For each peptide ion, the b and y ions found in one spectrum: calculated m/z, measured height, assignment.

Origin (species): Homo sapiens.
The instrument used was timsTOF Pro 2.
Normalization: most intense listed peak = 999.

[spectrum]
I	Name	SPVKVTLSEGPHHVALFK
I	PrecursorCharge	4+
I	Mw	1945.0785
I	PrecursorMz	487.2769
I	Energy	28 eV
m/z|intensidade|atribuição
294.18|406|y2
412.26|468|b4
478.30|429|y4
503.29|617|y9^2
511.32|999|b5
577.37|445|y5
611.32|617|y11^2
612.37|86|b6
685.36|554|b13^2
714.43|663|y6
851.49|421|y7

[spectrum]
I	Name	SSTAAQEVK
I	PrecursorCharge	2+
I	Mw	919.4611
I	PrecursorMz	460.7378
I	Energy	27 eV
m/z|intensidade|atribuição
347.16|711|b4
375.22|450|y3
503.28|999|y4
574.32|598|y5
645.36|732|y6
746.40|464|y7
833.44|260|y8

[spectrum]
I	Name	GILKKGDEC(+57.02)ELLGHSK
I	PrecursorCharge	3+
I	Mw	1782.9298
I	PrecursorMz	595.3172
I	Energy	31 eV
m/z|intensidade|atribuição
234.14|250|y2
356.72|564|b7^2
371.20|295|y3
428.23|999|y4
501.26|320|b9^2
536.76|524|y9^2
541.31|714|y5
565.78|564|b10^2
597.41|285|b6
622.32|495|b11^2
622.78|265|y11^2
654.39|729|y6
686.83|430|y12^2
712.44|220|b7
750.88|225|y13^2
783.44|430|y7
807.42|330|y14^2
819.42|270|b15^2
841.48|120|b8
863.96|335|y15^2
943.47|380|y8
1001.51|335|b9
1130.55|50|b10
1187.54|305|y10
1243.64|245|b11
1356.72|280|b12

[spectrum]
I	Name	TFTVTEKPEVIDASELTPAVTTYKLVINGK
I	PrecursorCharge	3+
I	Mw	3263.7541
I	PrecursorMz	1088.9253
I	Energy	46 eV
m/z|intensidade|atribuição
249.12|307|b2
318.18|215|y3
350.17|419|b3
431.26|423|y4
449.24|223|b4
530.33|269|y5
550.29|250|b5
566.80|161|b10^2
643.41|342|y6
679.33|204|b6
702.42|719|y13^2
716.37|488|b13^2
752.94|392|y14^2
759.89|277|b14^2
771.51|227|y7
807.42|246|b7
809.48|196|y15^2
824.41|158|b15^2
874.00|250|y16^2
880.95|384|b16^2
931.48|999|b17^2
953.04|92|y18^2
1010.55|181|y19^2
1035.62|304|y9
1132.59|204|b10
1136.67|258|y10
1229.68|223|y23^2
1245.67|127|b11
1360.70|188|b12
1403.83|115|y13
1417.76|204|b26^2
1431.74|227|b13

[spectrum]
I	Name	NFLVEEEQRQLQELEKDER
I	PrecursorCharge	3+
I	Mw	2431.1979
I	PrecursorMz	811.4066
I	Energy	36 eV
m/z|intensidade|atribuição
262.12|406|b2
304.16|999|y2
375.20|874|b3
474.27|224|b4
547.28|328|y4
573.28|406|b9^2
603.31|47|b5
644.33|255|y10^2
676.33|323|y5
722.38|317|y11^2
786.41|630|y12^2
789.41|270|y6
822.40|531|b13^2
850.93|427|y13^2
915.45|375|y14^2
918.45|328|y7
979.97|661|y15^2
1029.51|702|y16^2
1046.51|177|y8
1065.03|593|b17^2
1086.05|994|y17^2
1129.55|395|b18^2
1159.60|473|y9

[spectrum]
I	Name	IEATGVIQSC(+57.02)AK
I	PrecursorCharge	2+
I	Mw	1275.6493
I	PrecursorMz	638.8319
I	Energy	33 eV
m/z|intensidade|atribuição
243.13|615|b2
314.17|453|b3
378.18|461|y3
415.22|284|b4
465.21|599|y4
472.24|377|b5
571.31|392|b6
593.27|645|y5
706.36|784|y6
805.42|438|y7
862.45|592|y8
963.49|999|y9
1034.53|446|y10
1163.57|69|y11